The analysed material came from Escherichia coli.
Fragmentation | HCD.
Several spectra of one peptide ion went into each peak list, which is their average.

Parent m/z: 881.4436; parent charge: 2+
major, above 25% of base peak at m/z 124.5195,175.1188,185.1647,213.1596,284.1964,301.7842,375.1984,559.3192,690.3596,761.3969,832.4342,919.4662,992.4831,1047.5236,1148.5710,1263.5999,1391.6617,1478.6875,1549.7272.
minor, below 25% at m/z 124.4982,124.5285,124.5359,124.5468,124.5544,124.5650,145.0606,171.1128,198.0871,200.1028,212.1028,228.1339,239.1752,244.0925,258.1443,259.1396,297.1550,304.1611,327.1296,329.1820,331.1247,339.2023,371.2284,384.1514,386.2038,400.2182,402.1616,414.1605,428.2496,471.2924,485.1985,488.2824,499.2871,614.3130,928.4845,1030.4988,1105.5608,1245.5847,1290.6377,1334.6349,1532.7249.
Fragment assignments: 145.0606 int. SG, 171.1128 int. VA, 175.1188 y1, 185.1647 a2, 213.1596 b2, 244.0925 int. GAD, 258.1443 int. VAS, 284.1964 b3, 304.1611 y2, 331.1247 int. SGAD, 371.2284 b4, 375.1984 y3, 428.2496 b5, 471.2924 a6, 488.2824 y4, 499.2871 b6, 559.3192 y5, 614.3130 b7, 690.3596 y6, 761.3969 y7, 832.4342 y8, 919.4662 y9, 1030.4988 y10-NH3, 1047.5236 y10, 1148.5710 y11, 1245.5847 y12-H2O, 1263.5999 y12, 1334.6349 y13, 1391.6617 y14, 1478.6875 y15, 1549.7272 y16
Ranked matches:
1. LVASGADTQSAAMALAER	99%
Share of listed intensity explained: 69%; Cleavages seen: 16 of 17; Protein match: Histidine--tRNA ligase (hisS, P60906); Position in protein: 333-350; Organism: Escherichia coli